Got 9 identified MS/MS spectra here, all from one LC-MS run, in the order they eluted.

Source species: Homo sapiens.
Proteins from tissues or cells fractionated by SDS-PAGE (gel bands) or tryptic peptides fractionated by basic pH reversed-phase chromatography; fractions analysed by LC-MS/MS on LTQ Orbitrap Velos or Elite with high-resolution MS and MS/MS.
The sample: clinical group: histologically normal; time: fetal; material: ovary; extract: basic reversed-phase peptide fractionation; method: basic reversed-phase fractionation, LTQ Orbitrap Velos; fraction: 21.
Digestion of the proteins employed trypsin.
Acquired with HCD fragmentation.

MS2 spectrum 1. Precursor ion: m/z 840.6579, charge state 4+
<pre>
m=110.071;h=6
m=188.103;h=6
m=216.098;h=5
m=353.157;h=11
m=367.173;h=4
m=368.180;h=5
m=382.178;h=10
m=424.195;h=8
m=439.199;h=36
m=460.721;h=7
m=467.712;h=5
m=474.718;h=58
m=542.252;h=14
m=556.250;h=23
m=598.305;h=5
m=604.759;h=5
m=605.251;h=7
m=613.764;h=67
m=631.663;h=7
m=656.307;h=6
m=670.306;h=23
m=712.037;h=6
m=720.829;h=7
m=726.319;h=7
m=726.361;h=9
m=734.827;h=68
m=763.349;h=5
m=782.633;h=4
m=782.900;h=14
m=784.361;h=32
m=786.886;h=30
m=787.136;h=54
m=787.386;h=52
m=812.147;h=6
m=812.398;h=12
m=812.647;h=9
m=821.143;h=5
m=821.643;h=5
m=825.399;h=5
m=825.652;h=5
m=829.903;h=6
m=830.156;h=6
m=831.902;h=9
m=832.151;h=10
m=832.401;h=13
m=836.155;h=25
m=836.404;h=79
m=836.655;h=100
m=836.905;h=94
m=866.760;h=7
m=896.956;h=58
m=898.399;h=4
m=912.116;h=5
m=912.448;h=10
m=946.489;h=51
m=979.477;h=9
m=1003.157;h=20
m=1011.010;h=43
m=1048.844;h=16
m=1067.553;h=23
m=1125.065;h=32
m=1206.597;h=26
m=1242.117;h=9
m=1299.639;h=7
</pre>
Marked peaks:
* 110.071 = H immonium
* 188.103 = a2+
* 216.098 = b2+
* 353.157 = b3+
* 382.178 = b7++
* 424.195 = b4+
* 439.199 = b8++
* 467.712 = y7++
* 474.718 = b9++
* 556.250 = b10++
* 598.305 = y14+++
* 604.759 = b11-H2O++
* 605.251 = b11-NH3++
* 613.764 = b11++
* 670.306 = b12++
* 712.037 = y17+++
* 726.319 = b13-NH3++
* 726.361 = y11++
* 734.827 = b13++
* 763.349 = b7+
* 782.900 = y12++
* 784.361 = b14++
* 786.886 = y26++++
* 787.136 = y26++++ iso1
* 787.386 = y26++++ iso2
* 812.147 = y27++++
* 812.398 = y27++++ iso1
* 812.647 = y27++++ iso2
* 831.902 = b15-H2O++
* 832.401 = b15-H2O++ iso1
* 836.155 = precursor-H2O++++
* 836.404 = precursor-NH3++++
* 836.655 = precursor-NH3++++ iso1
* 836.905 = precursor-NH3++++ iso2
* 896.956 = y14++
* 912.116 = y22+++
* 912.448 = y22+++ iso1
* 946.489 = y15++
* 979.477 = y24+++
* 1003.157 = y25+++
* 1011.010 = y16++
* 1048.844 = y26+++
* 1067.553 = y17++
* 1125.065 = y18++
* 1206.597 = y19++
* 1242.117 = y20++
Ranked matches:
* NTHATTHNAYDLEVIDIFKIEREGEC[+57.0215]QR (confidence 99%)
Formula: C143H223N43O49S
Monoisotopic mass: 3358.6001 Da
Precursor neutral mass: 3358.602 Da

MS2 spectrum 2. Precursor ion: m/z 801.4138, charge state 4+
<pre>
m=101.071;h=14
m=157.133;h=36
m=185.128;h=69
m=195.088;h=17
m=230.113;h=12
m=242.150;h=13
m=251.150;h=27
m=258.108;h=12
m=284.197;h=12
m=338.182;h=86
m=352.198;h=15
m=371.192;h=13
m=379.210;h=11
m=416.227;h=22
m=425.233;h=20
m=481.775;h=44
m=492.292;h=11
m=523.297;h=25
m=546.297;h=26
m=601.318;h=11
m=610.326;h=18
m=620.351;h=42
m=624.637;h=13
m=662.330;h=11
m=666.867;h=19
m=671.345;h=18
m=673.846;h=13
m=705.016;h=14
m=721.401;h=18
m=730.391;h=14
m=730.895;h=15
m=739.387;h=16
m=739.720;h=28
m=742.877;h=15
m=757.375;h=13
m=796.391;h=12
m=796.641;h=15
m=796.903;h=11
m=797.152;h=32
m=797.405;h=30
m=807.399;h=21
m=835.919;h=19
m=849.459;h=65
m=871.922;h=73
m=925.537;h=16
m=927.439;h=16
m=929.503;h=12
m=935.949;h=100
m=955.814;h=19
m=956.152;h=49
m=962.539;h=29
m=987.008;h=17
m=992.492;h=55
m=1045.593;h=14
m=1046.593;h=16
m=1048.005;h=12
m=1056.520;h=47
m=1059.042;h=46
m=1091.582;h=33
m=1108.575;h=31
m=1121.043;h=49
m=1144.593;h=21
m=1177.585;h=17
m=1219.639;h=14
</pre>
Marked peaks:
* 101.071 = Q immonium
* 230.113 = int(QT)
* 242.150 = int(LQ)
* 251.150 = b2+
* 258.108 = int(EQ)
* 338.182 = y2+
* 352.198 = b6-H2O++
* 371.192 = int(QLE)
* 379.210 = b3+
* 416.227 = b7-H2O++
* 425.233 = b7++
* 481.775 = b8++
* 492.292 = b4+
* 546.297 = b9++
* 601.318 = b10-H2O++
* 610.326 = b10++
* 620.351 = b5+
* 666.867 = b11++
* 721.401 = b6+
* 730.895 = b12++
* 742.877 = y12++
* 796.903 = precursor-H2O++++
* 797.152 = precursor-NH3++++
* 797.405 = precursor-NH3++++ iso1
* 807.399 = y13++
* 849.459 = b7+
* 871.922 = y14++
* 927.439 = y15-NH3++
* 935.949 = y15++
* 955.814 = b24+++
* 956.152 = b24+++ iso1
* 962.539 = b8+
* 992.492 = y16++
* 1048.005 = y17-NH3++
* 1056.520 = y17++
* 1091.582 = b9+
* 1121.043 = y18++
* 1177.585 = y19++
* 1219.639 = b10+
Ranked matches:
* HLQLQTQLEQLQEETFRLEAAKDDYR (confidence 99%)
Formula: C139H220N40O47
Monoisotopic mass: 3201.6055 Da
Precursor neutral mass: 3201.626 Da

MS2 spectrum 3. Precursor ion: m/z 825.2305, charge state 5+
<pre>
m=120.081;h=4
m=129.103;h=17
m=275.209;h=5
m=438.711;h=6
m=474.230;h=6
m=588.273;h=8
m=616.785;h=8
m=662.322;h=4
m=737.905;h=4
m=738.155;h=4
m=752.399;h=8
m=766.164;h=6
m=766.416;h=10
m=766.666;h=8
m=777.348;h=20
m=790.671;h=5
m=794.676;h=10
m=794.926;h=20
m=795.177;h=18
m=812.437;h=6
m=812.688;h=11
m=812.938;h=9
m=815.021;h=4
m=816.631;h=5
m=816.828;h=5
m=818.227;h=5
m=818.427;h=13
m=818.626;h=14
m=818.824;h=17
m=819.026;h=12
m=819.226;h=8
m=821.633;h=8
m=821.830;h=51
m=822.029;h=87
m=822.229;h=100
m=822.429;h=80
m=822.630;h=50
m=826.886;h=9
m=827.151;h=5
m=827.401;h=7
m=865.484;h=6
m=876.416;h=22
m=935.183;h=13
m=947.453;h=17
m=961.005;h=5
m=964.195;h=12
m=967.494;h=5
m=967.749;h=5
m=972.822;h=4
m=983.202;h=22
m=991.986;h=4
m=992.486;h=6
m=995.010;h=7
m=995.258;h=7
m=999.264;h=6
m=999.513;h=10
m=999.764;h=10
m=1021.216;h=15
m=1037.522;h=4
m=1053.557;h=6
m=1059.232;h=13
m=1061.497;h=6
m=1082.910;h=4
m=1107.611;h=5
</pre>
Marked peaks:
* 120.081 = F immonium
* 129.103 = y1-H2O+
* 275.209 = y2+
* 438.711 = b7++
* 474.230 = b8++
* 588.273 = b10++
* 616.785 = b11++
* 662.322 = b5+
* 752.399 = y6+
* 766.416 = y13-H2O++
* 777.348 = b6+
* 821.633 = precursor-H2O^5
* 821.830 = precursor-NH3^5
* 822.029 = precursor-NH3^5 iso1
* 822.229 = precursor-NH3^5 iso2
* 822.429 = precursor-NH3^5 iso3
* 865.484 = y7+
* 876.416 = b7+
* 935.183 = y24+++
* 947.453 = b8+
* 961.005 = y16++
* 964.195 = y25+++
* 972.822 = b26+++
* 983.202 = y26+++
* 1021.216 = y27+++
* 1037.522 = b19++
* 1059.232 = y28+++
* 1061.497 = b9+
* 1082.910 = y29+++
* 1107.611 = y9+
Ranked matches:
* KQEEFDVANNGSSQANKLIKEELQSQVELLNSFEKK (confidence 90%)
Formula: C178H289N49O63
Monoisotopic mass: 4121.0917 Da
Precursor neutral mass: 4121.116 Da

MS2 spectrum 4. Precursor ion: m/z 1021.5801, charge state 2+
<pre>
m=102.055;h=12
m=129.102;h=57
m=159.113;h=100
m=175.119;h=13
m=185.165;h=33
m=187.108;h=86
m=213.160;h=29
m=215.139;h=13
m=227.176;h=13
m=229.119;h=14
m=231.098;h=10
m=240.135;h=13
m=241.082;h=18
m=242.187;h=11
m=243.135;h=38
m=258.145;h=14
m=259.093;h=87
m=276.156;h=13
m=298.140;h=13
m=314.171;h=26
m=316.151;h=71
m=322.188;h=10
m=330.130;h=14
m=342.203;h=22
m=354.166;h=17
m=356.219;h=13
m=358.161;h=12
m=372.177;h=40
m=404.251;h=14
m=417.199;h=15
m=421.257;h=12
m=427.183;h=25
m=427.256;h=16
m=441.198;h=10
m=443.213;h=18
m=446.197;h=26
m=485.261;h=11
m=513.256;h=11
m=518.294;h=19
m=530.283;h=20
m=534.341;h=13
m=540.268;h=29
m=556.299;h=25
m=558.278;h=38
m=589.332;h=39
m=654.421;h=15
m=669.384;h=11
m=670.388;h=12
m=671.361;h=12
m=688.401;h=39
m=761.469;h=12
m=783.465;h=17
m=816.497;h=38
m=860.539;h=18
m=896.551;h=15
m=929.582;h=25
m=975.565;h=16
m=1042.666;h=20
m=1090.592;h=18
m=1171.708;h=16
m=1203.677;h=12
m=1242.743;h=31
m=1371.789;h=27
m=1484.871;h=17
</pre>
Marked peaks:
* 102.055 = E immonium
* 129.102 = y1-H2O+
* 159.113 = a2+
* 187.108 = b2+
* 215.139 = int(EL-CO)
* 227.176 = int(LL)
* 229.119 = int(VE)
* 231.098 = int(EE-CO)
* 241.082 = int(EE-H2O)
* 242.187 = int(LK)
* 243.135 = int(EL)
* 258.145 = y2-H2O+
* 259.093 = int(EE)
* 276.156 = y2+
* 298.140 = b3-H2O+
* 314.171 = int(LEA)
* 316.151 = b3+
* 330.130 = int(EAE)
* 354.166 = int(EEL-H2O)
* 356.219 = int(ELL)
* 358.161 = int(VEE)
* 372.177 = int(EEL)
* 404.251 = y3+
* 427.183 = b4-H2O+
* 427.256 = int(LLEA)
* 443.213 = int(LEAE)
* 485.261 = int(EELL)
* 518.294 = y4+
* 530.283 = a5+
* 540.268 = b5-H2O+
* 558.278 = b5+
* 589.332 = y5+
* 670.388 = y6-H2O+
* 671.361 = b6+
* 688.401 = y6+
* 816.497 = y7+
* 929.582 = y8+
* 1042.666 = y9+
* 1171.708 = y10+
* 1242.743 = y11+
* 1371.789 = y12+
* 1484.871 = y13+
Ranked matches:
* SVEELLEAELLKVANKEK (confidence 99%)
Formula: C90H156N22O31
Monoisotopic mass: 2041.1307 Da
Precursor neutral mass: 2041.146 Da

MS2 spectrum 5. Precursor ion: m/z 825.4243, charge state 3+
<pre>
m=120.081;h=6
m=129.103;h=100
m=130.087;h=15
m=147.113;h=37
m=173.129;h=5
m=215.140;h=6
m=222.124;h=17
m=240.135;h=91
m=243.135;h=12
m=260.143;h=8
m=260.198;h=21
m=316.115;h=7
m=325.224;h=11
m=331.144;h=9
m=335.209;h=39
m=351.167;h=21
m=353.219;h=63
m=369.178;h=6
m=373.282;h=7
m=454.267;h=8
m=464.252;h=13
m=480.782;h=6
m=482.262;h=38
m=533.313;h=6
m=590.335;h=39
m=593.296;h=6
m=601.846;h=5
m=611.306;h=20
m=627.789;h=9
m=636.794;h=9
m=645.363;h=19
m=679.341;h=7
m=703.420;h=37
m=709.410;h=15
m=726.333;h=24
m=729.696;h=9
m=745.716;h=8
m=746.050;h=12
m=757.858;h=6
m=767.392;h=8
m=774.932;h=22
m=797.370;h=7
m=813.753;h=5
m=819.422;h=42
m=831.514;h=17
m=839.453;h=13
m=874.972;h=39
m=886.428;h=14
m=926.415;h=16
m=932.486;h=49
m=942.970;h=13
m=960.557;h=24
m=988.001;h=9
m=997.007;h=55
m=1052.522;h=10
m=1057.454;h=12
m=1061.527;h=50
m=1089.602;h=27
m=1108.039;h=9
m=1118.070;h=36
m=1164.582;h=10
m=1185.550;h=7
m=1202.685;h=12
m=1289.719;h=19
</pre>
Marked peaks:
* 129.103 = y1-H2O+
* 130.087 = y1-NH3+
* 147.113 = y1+
* 215.140 = int(LE-CO)
* 222.124 = b2-H2O+
* 240.135 = b2+
* 243.135 = int(LE)
* 260.143 = int(MK)
* 260.198 = y2+
* 316.115 = int(EDA)
* 325.224 = a3+
* 331.144 = int(IGC[+57.0215])
* 335.209 = b3-H2O+
* 353.219 = b3+
* 373.282 = y3+
* 454.267 = a4+
* 464.252 = b4-H2O+
* 480.782 = y8++
* 482.262 = b4+
* 533.313 = y4+
* 590.335 = y5+
* 593.296 = b5-H2O+
* 601.846 = y10++
* 611.306 = b5+
* 627.789 = b11-H2O++
* 636.794 = b11++
* 645.363 = y11++
* 703.420 = y6+
* 709.410 = y12++
* 726.333 = b6+
* 745.716 = y19+++
* 746.050 = y19+++ iso1
* 757.858 = b13++
* 774.932 = y13++
* 797.370 = b7+
* 819.422 = precursor-H2O+++
* 831.514 = y7+
* 839.453 = y14++
* 874.972 = y15++
* 886.428 = b15++
* 926.415 = b8+
* 932.486 = y16++
* 942.970 = b16++
* 960.557 = y8+
* 988.001 = y17-H2O++
* 997.007 = y17++
* 1052.522 = y18-H2O++
* 1057.454 = b9+
* 1061.527 = y18++
* 1089.602 = y9+
* 1108.039 = b19++
* 1118.070 = y19++
* 1164.582 = b20++
* 1185.550 = b10+
* 1202.685 = y10+
* 1289.719 = y11+
Ranked matches:
* [-17.0265]-QKLEEDAEMKSLEEKIGC[+57.0215]LLK (confidence 99%)
Formula: C106H180N26O37S2
Monoisotopic mass: 2473.2444 Da
Precursor neutral mass: 2473.251 Da

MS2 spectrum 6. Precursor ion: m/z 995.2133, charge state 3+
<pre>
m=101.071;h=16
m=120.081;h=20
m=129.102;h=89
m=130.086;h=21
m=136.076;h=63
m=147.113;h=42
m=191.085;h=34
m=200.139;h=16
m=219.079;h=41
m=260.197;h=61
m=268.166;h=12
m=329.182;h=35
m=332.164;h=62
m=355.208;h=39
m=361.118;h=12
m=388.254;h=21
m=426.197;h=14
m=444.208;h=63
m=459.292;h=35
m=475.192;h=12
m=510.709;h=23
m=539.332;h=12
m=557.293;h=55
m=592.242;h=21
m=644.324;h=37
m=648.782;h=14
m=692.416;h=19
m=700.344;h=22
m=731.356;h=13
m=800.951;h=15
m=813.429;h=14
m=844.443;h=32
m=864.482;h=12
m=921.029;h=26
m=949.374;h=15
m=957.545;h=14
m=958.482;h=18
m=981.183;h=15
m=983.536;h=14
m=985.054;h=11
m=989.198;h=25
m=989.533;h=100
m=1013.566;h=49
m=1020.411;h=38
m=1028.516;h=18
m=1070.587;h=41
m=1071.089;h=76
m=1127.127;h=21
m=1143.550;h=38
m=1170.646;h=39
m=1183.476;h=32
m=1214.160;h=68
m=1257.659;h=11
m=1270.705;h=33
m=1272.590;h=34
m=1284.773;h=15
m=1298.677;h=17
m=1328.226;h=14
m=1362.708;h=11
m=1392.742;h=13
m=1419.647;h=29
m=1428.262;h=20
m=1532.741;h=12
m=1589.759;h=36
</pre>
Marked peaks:
* 101.071 = Q immonium
* 129.102 = y1-H2O+
* 130.086 = y1-NH3+
* 147.113 = y1+
* 200.139 = b2+
* 260.197 = y2+
* 329.182 = b3+
* 388.254 = y3+
* 426.197 = b4-H2O+
* 444.208 = b4+
* 459.292 = y4+
* 557.293 = b5+
* 644.324 = b6+
* 692.416 = y12++
* 731.356 = b7+
* 844.443 = b8+
* 864.482 = y15++
* 921.029 = y16++
* 957.545 = y8+
* 958.482 = b9+
* 985.054 = y17++
* 989.198 = precursor-H2O+++
* 989.533 = precursor-NH3+++
* 1013.566 = y18++
* 1070.587 = y19++
* 1071.089 = y19++ iso1
* 1127.127 = y20++
* 1170.646 = y21++
* 1214.160 = y22++
* 1270.705 = y23++
* 1298.677 = b24++
* 1328.226 = y24++
* 1362.708 = b25++
* 1392.742 = y25++
* 1428.262 = y26++
Ranked matches:
* KAEDLSSLNGQLQSEVTLLRNEVAQLK (confidence 99%)
Formula: C127H219N37O45
Monoisotopic mass: 2982.5986 Da
Precursor neutral mass: 2982.618 Da

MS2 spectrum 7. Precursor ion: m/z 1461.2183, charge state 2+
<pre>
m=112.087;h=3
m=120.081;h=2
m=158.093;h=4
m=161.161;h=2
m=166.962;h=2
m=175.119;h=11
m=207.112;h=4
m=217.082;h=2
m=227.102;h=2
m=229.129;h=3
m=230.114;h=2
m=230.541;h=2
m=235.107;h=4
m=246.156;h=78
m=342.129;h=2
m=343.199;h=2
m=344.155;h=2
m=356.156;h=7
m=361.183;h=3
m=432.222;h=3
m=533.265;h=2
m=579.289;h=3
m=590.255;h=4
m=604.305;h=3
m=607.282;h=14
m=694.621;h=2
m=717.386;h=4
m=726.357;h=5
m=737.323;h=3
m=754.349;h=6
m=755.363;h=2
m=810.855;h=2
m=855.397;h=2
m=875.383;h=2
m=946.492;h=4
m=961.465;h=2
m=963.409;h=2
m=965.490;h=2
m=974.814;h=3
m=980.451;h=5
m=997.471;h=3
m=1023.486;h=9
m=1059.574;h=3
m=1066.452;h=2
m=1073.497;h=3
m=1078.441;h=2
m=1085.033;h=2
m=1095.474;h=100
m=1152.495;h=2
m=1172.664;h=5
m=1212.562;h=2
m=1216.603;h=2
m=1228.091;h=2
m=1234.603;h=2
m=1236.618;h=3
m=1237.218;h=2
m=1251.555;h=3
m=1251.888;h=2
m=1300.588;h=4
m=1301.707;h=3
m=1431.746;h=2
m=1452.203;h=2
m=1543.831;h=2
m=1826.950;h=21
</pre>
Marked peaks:
* 112.087 = R-NH3 immonium
* 120.081 = F immonium
* 158.093 = y1-NH3+
* 175.119 = y1+
* 207.112 = a2+
* 217.082 = int(SE)
* 227.102 = int(PE)
* 229.129 = y2-NH3+
* 230.114 = int(TQ)
* 235.107 = b2+
* 246.156 = y2+
* 342.129 = int(PED)
* 343.199 = int(LTQ)
* 344.155 = y3-NH3+
* 361.183 = y3+
* 432.222 = y4+
* 533.265 = y5+
* 579.289 = a5+
* 590.255 = b5-NH3+
* 604.305 = y6+
* 607.282 = b5+
* 717.386 = y7+
* 726.357 = a6+
* 737.323 = b6-NH3+
* 754.349 = b6+
* 810.855 = b14++
* 875.383 = b15++
* 946.492 = y9+
* 963.409 = b8-NH3+
* 980.451 = b8+
* 1059.574 = y10+
* 1078.441 = b9-NH3+
* 1095.474 = b9+
* 1152.495 = b10+
* 1172.664 = y11+
* 1301.707 = y12+
* 1452.203 = precursor-H2O++
* 1543.831 = y14+
* 1826.950 = y17+
Ranked matches:
* SFSERFPEDGPELEEILTQLATADAR (confidence 99%)
Formula: C127H197N33O46
Monoisotopic mass: 2920.4090 Da
Precursor neutral mass: 2920.422 Da

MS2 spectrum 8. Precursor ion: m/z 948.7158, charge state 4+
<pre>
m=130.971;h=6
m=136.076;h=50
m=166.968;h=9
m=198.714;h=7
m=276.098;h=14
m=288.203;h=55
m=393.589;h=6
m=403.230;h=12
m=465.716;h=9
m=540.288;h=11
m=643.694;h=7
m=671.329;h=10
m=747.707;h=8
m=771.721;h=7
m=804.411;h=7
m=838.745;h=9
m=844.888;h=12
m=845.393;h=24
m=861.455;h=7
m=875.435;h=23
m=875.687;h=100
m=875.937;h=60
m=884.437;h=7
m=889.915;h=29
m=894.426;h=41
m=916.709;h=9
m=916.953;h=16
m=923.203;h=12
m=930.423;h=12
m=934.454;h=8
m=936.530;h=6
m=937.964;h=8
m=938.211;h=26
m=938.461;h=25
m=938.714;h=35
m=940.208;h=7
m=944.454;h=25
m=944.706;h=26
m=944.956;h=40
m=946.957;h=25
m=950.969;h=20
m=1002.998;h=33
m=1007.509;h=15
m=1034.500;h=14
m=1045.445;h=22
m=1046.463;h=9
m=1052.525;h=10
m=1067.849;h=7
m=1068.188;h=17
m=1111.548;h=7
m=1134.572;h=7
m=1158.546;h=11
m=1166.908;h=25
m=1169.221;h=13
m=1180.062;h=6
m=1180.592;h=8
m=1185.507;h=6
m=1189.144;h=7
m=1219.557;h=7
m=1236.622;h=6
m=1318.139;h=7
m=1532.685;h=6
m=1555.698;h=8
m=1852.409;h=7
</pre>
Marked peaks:
* 136.076 = Y immonium
* 276.098 = b2-H2O+
* 288.203 = y2+
* 403.230 = y3+
* 465.716 = y7++
* 540.288 = y4+
* 671.329 = y5+
* 747.707 = y19+++
* 838.745 = y22+++
* 844.888 = b15++
* 875.435 = y31++++
* 889.915 = y15++
* 894.426 = b16++
* 930.423 = y7+
* 944.454 = precursor-NH3++++
* 944.706 = precursor-NH3++++ iso1
* 944.956 = precursor-NH3++++ iso2
* 950.969 = b17++
* 1002.998 = y17++
* 1007.509 = b18++
* 1045.445 = y8+
* 1052.525 = y18++
* 1067.849 = y28+++
* 1068.188 = y28+++ iso1
* 1134.572 = y30+++
* 1158.546 = y9+
* 1166.908 = y31+++
Ranked matches:
* [+43.0058]-SYPSLTTKVEESGEHVILGTGELYLDC[+57.0215]VMHDLR (confidence 99%)
Formula: C164H259N43O56S2
Monoisotopic mass: 3790.8182 Da
Precursor neutral mass: 3790.834 Da

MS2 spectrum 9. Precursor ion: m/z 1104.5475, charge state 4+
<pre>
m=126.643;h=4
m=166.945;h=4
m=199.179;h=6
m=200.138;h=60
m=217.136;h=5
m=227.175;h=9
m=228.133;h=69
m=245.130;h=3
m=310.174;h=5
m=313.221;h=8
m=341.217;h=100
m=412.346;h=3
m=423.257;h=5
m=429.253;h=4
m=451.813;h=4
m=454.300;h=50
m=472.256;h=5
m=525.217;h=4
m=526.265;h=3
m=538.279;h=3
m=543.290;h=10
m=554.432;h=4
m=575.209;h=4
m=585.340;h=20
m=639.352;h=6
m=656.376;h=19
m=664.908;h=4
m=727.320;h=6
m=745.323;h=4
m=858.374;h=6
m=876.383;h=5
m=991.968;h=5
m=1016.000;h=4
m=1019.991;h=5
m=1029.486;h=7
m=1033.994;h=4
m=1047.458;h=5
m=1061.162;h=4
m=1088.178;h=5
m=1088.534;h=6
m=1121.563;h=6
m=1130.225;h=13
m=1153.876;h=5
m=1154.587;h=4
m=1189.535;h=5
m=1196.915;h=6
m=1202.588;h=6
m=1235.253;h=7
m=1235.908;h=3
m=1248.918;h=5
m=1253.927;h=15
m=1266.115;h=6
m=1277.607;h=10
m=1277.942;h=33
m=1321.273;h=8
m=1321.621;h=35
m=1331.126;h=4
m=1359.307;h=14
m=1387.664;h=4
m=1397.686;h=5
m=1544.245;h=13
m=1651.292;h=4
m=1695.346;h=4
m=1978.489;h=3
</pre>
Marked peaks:
* 199.179 = int(IL-CO)
* 200.138 = a2+
* 217.136 = int(IM-CO)
* 227.175 = int(IL)
* 228.133 = b2+
* 245.130 = int(IM)
* 310.174 = y2+
* 313.221 = a3+
* 341.217 = b3+
* 423.257 = y3+
* 429.253 = int(LIMA)
* 454.300 = b4+
* 538.279 = y4+
* 585.340 = b5+
* 639.352 = b6-NH3+
* 656.376 = b6+
* 1029.486 = y26+++
* 1047.458 = y8+
* 1121.563 = y19++
* 1253.927 = y33+++
* 1266.115 = y21++
* 1277.607 = y34+++
* 1277.942 = y34+++ iso1
* 1321.273 = y35+++
* 1321.621 = y22-H2O++
Ranked matches:
* NILIMAGDEASTIAEIIEEC[+57.0215]GGLEKIEVLQQHENEDIYK (confidence 90%)
Formula: C190H308N48O68S2
Monoisotopic mass: 4414.1560 Da
Precursor neutral mass: 4414.161 Da